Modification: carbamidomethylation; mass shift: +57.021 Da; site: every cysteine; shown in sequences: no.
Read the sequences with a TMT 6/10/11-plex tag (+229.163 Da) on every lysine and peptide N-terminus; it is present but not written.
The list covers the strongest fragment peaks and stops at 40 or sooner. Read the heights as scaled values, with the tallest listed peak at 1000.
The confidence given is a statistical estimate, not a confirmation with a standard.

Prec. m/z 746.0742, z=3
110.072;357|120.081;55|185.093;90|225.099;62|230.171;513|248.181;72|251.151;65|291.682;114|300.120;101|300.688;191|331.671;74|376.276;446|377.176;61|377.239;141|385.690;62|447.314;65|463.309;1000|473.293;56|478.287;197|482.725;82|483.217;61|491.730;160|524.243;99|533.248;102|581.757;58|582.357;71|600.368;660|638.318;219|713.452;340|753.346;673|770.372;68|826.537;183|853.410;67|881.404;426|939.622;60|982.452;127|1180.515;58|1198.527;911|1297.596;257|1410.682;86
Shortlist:
#1 FTCN(+0.98)QTTDVIIIHSK 99%
Modified residues: deamidation on N4 | Formula: C93[13C]8H164N22[15N]2O30S | Share of listed intensity explained: 86% | Backbone bonds with an ion: 13 of 14 | Protein: Aminopeptidase N (Anpep, P97449) | Organism: Mus musculus | Observed mass: 2235.201 Da | Residues the ladder does not order: T7-D8
Annotated peaks:
y(2)+: 463.309
b(8)+: 1198.527
b(4)+: 753.346
y(3)+: 600.368
cleaved tag: 230.171
y(1)+: 376.276
b(5)+: 881.404
immonium H: 110.072
y(4)+: 713.452
b(9)+: 1297.596
b(3)+: 638.318
b(2)+: 478.287
y(3)++: 300.688
y(5)+: 826.537
b(1)+: 377.239
b(6)+: 982.452
y(3)-H2O++: 291.682
b(10)+: 1410.682
y(3)-H2O+: 582.357
a(5)+: 853.410
internal-IH: 251.151
internal-HS: 225.099
y(6)+: 939.622
b(8)-H2O+: 1180.515
immonium F: 120.081

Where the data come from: Organism of origin: Mus musculus.